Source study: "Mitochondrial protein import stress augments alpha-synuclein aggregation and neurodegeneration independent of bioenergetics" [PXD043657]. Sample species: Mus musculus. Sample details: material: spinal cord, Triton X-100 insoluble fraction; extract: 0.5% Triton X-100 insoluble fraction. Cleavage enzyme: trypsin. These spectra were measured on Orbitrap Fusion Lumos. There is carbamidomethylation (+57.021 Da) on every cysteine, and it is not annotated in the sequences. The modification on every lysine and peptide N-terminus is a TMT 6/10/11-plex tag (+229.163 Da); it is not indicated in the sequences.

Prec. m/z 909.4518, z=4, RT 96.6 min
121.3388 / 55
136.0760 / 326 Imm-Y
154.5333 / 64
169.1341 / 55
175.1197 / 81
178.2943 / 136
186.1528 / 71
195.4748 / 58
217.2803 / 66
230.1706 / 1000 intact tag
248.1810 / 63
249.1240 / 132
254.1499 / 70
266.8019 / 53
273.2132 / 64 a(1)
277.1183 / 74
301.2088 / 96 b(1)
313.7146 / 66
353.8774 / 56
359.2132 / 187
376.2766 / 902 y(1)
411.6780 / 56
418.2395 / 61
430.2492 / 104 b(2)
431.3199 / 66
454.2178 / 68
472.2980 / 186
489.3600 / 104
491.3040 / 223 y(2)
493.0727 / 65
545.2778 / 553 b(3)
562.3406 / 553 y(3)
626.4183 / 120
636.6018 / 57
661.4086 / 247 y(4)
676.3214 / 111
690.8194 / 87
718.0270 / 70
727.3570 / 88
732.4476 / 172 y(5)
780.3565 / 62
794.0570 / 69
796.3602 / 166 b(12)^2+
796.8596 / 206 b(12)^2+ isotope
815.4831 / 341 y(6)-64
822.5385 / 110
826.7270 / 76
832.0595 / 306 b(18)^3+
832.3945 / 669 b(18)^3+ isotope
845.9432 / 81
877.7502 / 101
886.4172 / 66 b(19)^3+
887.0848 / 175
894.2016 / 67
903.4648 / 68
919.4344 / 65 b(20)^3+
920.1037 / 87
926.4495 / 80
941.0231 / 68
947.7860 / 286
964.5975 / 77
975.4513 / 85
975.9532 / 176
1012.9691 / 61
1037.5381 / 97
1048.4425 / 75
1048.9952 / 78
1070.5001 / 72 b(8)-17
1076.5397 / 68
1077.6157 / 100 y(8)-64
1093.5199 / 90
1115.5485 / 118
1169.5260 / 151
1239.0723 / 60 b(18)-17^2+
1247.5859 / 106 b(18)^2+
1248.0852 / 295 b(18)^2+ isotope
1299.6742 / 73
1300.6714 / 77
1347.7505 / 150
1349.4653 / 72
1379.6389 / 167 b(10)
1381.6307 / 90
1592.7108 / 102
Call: AEDAREEGYEPDKTEAEDYVM[+15.9949]AVADK (prob. 0.99)
Modified residues: oxidation on M21; Monoisotopic mass: 3633.7601 Da; Error: +4.9 ppm; Explained intensity: 56%; Backbone bonds with an ion: 13 of 25; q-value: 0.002; Source protein: Microtubule-associated protein 1B (Map1b, P14873); Residues the ladder does not order: A4-E10, P11-D12, K13-D18